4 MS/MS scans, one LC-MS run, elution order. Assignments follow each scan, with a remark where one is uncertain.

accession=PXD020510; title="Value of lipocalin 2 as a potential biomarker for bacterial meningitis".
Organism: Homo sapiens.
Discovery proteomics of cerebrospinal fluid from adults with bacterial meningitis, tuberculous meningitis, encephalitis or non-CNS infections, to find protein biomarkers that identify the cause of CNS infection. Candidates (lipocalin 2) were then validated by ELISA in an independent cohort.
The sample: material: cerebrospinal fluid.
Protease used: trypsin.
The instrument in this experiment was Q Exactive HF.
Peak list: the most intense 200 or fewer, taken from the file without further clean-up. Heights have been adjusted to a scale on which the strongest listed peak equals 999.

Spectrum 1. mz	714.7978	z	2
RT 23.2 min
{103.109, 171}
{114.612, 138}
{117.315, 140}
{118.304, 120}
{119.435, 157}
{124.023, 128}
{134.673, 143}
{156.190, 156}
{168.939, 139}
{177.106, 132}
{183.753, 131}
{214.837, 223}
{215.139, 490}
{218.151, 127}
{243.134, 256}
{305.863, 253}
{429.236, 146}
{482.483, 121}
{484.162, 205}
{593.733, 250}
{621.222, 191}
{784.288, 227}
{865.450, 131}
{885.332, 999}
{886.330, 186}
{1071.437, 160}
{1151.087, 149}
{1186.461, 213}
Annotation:
  484.162 y3
  621.222 y4
  784.288 y5
  885.332 y6
  1071.437 y8
  1186.461 y9
  593.733 y9²⁺
  243.134 b2
  215.139 a2
  886.330 y6 13C
ID: LEDSVTYHC[+119.0041]SR [tentative]

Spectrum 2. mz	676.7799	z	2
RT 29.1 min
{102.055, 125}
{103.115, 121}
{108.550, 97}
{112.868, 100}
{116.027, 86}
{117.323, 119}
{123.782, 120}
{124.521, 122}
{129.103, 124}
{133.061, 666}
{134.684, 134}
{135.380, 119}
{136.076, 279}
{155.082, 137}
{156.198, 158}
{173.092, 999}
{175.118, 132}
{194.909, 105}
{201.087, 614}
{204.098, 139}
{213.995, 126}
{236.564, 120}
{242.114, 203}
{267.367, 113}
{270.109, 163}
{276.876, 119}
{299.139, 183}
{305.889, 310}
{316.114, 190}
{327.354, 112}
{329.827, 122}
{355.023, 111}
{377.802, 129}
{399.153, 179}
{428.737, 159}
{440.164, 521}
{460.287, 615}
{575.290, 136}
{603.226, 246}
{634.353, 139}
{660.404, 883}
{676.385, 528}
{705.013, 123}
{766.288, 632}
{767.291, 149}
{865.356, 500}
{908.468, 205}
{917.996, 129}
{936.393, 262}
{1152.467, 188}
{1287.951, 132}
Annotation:
  440.164 y3
  603.226 y4
  766.288 y5
  865.356 y6
  936.393 y7
  1152.467 y9
  201.087 b2
  316.114 b3
  129.103 y1-H2O
  399.153 b4-H2O
  173.092 a2
  102.055 Imm-E
  136.076 Imm-Y
  767.291 y5 13C
ID: AEDTAVYYC[+119.0041]AK [tentative]

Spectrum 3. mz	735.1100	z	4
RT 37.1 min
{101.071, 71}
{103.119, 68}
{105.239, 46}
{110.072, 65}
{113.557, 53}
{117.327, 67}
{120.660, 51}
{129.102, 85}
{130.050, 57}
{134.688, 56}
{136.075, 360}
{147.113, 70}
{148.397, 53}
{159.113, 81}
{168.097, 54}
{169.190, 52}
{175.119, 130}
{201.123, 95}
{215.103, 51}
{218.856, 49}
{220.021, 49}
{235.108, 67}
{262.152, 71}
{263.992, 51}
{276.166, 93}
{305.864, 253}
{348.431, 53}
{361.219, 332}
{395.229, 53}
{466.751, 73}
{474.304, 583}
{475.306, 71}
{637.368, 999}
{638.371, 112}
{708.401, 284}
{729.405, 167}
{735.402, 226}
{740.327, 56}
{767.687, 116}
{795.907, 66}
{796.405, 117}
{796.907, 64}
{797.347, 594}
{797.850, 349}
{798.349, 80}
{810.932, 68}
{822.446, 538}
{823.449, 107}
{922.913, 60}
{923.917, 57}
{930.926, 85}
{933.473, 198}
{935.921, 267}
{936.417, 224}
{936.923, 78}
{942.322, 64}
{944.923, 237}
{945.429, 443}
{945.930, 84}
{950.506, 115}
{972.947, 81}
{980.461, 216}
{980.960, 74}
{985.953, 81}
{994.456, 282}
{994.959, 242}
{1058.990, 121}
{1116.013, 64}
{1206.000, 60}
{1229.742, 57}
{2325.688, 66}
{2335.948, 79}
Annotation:
  175.119 y1
  262.152 y2
  361.219 y3
  474.304 y4
  637.368 y5
  708.401 y6
  822.446 y7
  950.506 y8
  740.327 b13²⁺
  797.347 b14²⁺
  944.923 b17²⁺
  994.456 b18²⁺
  767.687 b21³⁺
  933.473 y8-NH3
  466.751 y8-H2O²⁺
  935.921 b17-H2O²⁺
  985.953 b18-NH3²⁺
  201.123 internal TV
  235.108 internal AY
  395.229 internal PPTV
  101.071 Imm-Q
  136.075 Imm-Y
  475.306 y4 13C
  638.371 y5 13C
  797.850 b14²⁺ 13C
  798.349 b14²⁺ 13C2
  823.449 y7 13C
  936.417 b17-H2O²⁺ 13C
  936.923 b17-H2O²⁺ 13C2
  945.429 b17²⁺ 13C
  945.930 b17²⁺ 13C2
  994.959 b18²⁺ 13C
ID: W[+15.9949]TGRPTCRDTSCVNPPTVQNAYIVSR [doubtful] or WTGRP[+15.9949]TCRDTSCVNPPTVQNAYIVSR [doubtful]
The fragments leave the site open.

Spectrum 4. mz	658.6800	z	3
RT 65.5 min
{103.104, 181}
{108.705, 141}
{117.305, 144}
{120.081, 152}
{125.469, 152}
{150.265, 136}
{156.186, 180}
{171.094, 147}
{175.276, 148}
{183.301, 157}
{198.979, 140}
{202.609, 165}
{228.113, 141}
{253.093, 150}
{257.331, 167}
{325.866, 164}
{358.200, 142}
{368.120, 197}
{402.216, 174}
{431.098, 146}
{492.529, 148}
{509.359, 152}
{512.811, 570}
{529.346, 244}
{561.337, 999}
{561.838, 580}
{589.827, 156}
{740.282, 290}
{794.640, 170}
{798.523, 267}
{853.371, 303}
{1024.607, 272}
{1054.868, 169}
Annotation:
  529.346 y5
  798.523 y8
  1024.607 y10
  512.811 y10²⁺
  561.337 y11²⁺
  253.093 b2
  368.120 b3
  740.282 b7
  853.371 b8
  561.838 y11²⁺ 13C
ID: DHDVGSELPPEGVLGALLR [fairly confident]
Precursor mass error: -1.8 ppm
Bonds covered: 7 of 18
From protein: ProSAAS (PCSK1N, Q9UHG2)
Location: 223-241
Organism: Homo sapiens